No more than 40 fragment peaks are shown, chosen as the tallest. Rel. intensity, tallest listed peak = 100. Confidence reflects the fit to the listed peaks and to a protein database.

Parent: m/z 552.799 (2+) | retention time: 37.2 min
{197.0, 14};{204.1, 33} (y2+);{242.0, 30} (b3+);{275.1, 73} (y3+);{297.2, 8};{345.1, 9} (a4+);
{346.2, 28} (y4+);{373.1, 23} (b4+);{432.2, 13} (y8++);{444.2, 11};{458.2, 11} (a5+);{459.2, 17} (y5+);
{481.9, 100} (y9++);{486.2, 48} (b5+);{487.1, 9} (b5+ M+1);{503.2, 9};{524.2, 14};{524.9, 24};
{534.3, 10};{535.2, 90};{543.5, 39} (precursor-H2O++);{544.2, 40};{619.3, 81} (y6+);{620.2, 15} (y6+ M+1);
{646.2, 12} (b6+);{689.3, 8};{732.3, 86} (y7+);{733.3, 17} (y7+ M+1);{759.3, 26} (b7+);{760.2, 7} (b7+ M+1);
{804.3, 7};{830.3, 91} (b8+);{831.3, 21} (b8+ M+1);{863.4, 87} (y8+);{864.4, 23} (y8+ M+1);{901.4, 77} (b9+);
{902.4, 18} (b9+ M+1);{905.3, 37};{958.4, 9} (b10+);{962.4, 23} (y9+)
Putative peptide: AAVMLC[+57.0215]LAAGK [very high, 99%]
Modifications: carbamidomethylation on C6
Monoisotopic mass: 1103.5831 Da
Cleavages seen: 9 of 10
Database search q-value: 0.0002
Residues whose order the peaks leave open: none

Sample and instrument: The sample: run type: standard; material: synthetic tryptic peptide pool. Mass spectrometer: Orbitrap Fusion ETD. Fragmentation method: CID. Fragment m/z values are accurate only to about 0.5. Material: synthetic peptides.